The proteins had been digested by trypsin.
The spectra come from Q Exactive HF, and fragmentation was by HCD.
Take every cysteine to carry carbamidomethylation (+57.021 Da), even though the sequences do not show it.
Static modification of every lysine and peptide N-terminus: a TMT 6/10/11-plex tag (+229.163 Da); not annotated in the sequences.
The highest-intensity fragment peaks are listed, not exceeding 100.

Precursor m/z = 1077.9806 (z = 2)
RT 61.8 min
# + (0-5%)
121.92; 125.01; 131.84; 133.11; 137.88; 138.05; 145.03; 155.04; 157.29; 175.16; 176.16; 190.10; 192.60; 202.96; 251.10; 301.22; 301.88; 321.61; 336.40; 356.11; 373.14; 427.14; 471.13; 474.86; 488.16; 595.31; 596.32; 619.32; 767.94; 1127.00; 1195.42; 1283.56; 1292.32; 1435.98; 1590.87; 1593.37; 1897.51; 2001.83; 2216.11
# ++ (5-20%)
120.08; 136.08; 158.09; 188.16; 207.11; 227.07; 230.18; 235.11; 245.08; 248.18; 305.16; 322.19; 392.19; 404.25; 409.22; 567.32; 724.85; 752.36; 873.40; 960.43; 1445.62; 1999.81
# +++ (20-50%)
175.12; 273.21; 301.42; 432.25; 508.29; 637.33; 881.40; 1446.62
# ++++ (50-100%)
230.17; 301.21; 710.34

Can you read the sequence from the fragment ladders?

The precursor's neutral mass is 2153.947 Da, given m/z 1077.9806 and charge 2+.

y ions read from the C-terminal end; the starting point is water plus a proton (19.018):
y1 175.12: +156.10 = R
y2 322.19: +147.07 = F
y3 409.22: +87.03 = S
y4 508.29: +99.07 = V
y5 637.33: +129.04 = E
y6 752.36: +115.03 = D
y7 881.40: +129.04 = E
y ion 1445.62: +564.22 = a gap (residues unknown)
From: last y ion; to: whole peptide (MH+); difference: 709.33 = a gap (residues unknown)

b ions read from the N-terminal end; the starting point is a proton (1.007):
b1 301.21: +300.20 = A with the terminal +229.16
b2 432.25: +131.04 = M
b3 595.31: +163.06 = Y
b4 710.34: +115.03 = D
b5 873.40: +163.06 = Y
b6 960.43: +87.03 = S

Between the cleavages of b 960.43 and y 881.40, by the precursor mass: 314.13 = a gap (could be Q + W, in either order)

So far the sequence reads AMYDYS[314.13 Da]EDEVSFR, with masses in place of the unread parts.

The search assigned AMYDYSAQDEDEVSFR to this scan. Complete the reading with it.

- AQD: calculated 314.123, observed 314.13
The whole peptide comes to 2153.941 Da, against 2153.947 measured.

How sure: near certain, 99%
Peak identities: 175.12 y1; 322.19 y2; 409.22 y3; 508.29 y4; 637.33 y5; 752.36 y6; 881.40 y7; 1445.62 y12; 301.21 b1; 432.25 b2; 595.31 b3; 710.34 b4; 873.40 b5; 960.43 b6; 158.09 y1-NH3; 305.16 y2-NH3; 392.19 y3-NH3; 619.32 y5-H2O; 273.21 a1; 404.25 a2; 567.32 a3; 207.11 int SF-CO; 227.07 int DE-H2O; 235.11 int SF; 245.08 int DE; 251.10 int YS; 373.14 int QDE; 488.16 int QDED; 120.08 immonium F; 136.08 immonium Y; 230.17 tag ion